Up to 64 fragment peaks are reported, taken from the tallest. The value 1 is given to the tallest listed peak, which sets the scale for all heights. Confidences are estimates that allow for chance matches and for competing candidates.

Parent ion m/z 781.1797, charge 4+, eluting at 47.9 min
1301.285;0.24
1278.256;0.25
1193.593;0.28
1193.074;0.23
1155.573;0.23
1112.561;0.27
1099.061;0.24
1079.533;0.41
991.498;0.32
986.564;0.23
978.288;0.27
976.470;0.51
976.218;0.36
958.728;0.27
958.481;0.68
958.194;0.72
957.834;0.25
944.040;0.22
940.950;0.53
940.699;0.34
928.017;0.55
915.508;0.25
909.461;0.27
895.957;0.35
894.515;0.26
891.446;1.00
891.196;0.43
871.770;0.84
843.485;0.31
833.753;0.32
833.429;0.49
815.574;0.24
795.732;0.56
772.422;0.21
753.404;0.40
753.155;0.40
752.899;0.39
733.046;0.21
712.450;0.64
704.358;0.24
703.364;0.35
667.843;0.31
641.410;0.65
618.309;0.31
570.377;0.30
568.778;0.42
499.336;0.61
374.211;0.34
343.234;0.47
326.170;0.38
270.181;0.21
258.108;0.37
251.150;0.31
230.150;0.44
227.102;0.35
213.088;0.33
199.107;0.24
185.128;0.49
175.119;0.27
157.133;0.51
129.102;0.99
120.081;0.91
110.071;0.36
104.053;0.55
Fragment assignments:
104.053 → imm. M
568.778 → b10^2
753.404 → b14^2+i
752.899 → b14^2
110.071 → imm. H
703.364 → b13^2
251.150 → b2
667.843 → b12^2
618.309 → b11^2
175.119 → y1
894.515 → y18^2
944.040 → y19^2
Candidates, best first:
1) IHETAREGNQVVAVVSAMSGVTDKLIGLAR (confidence 60%)
2) another sequence or form (confidence 40%)
Observed mass: 3120.690 Da

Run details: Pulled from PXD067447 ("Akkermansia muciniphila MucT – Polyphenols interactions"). Derived from Akkermansia muciniphila ATCC BAA-835. Conditions of this sample: strain: MucT (ATCC BAA-835); material: cells; medium: basal medium; treatment: vehicle control; time: 12 h. Protease for the digest: trypsin. These are HCD spectra acquired on Orbitrap Exploris 480.